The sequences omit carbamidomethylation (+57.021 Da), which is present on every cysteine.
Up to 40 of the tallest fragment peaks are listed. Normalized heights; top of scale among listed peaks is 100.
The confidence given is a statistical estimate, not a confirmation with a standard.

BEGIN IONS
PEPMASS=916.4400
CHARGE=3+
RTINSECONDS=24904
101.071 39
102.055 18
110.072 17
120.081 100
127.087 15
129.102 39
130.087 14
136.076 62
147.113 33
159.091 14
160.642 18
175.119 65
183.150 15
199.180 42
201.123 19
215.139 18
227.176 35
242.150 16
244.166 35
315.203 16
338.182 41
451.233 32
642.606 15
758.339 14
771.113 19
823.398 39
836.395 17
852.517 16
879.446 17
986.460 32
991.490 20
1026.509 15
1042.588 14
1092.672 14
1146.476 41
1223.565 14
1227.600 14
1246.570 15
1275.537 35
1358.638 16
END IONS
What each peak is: 175.119 (y1 +R); 338.182 (y2 +Y); 823.398 (y6); 986.460 (y7 +Y); 1146.476 (y8 +C); 101.071 (immonium Q); 102.055 (immonium E); 120.081 (immonium F); 136.076 (immonium Y)
Top hit: FLGLDEEQSVQLLQCYLQEDYR isolated at M+1
Posterior probability: 50%
Not ruled out: FLGLDEEQSVQLLQ[+0.9840]CYLQEDYR 10%; anything else 40%
Deamidation and a 13C precursor both add about 1 Da.
Observed mass: 2746.298 Da (M+1 peak)

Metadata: The sample analysed here came from Homo sapiens. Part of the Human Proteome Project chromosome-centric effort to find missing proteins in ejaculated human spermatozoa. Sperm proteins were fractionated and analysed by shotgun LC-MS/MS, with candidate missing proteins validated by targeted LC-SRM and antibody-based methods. Sample details: material: ejaculated spermatozoa. Proteins were digested with trypsin. Note that fragmentation was by HCD.